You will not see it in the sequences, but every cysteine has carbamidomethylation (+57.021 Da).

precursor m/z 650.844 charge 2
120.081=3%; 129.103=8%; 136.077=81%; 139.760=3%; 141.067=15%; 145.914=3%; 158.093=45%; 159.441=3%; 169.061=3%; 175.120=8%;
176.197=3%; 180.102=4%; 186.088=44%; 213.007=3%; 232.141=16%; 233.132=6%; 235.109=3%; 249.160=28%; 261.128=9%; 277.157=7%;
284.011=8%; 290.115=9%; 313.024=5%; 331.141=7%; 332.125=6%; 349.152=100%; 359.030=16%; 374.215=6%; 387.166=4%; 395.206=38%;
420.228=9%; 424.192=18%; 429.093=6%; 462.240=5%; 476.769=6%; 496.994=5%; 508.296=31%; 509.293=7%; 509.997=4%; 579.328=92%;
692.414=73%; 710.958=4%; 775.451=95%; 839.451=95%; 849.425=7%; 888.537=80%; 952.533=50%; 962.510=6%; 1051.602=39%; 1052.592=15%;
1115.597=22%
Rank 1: NAYIM[+15.9949]IAIYGR, probability 99%
Chemical formula: C59H93N15O16S; Calculated mass: 1299.6645 Da; Bonds covered: 9 of 10; Protein: Choline transporter-like protein 5 (SLC44A5, Q8NCS7); Position in protein: 572-582; Taxon: Homo sapiens; Neutral mass: 1299.673 Da
Fragment annotation: 136.077 (Imm-Y), 158.093 (a2+), 169.061 (b2-NH3+), 175.120 (y1+), 186.088 (b2+), 232.141 (y2+), 233.132 (int IM[+15.9949]-CO), 235.109 (int AY), 249.160 (int YI-CO), 261.128 (int IM[+15.9949]), 277.157 (int YI), 331.141 (b3-H2O+), 332.125 (b3-NH3+), 349.152 (b3+), 374.215 (int IM[+15.9949]I), 395.206 (y3+), 420.228 (y7++), 424.192 (int YIM[+15.9949]), 462.240 (b4+), 476.769 (y8++), 508.296 (y4+), 579.328 (y5+), 692.414 (y6+), 775.451 (y7-CH4SO+), 839.451 (y7+), 888.537 (y8-CH4SO+), 952.533 (y8+), 1051.602 (y9-CH4SO+), 1115.597 (y9+)

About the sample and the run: The sample was sourced from Homo sapiens. Protease for the digest: trypsin. These are HCD spectra.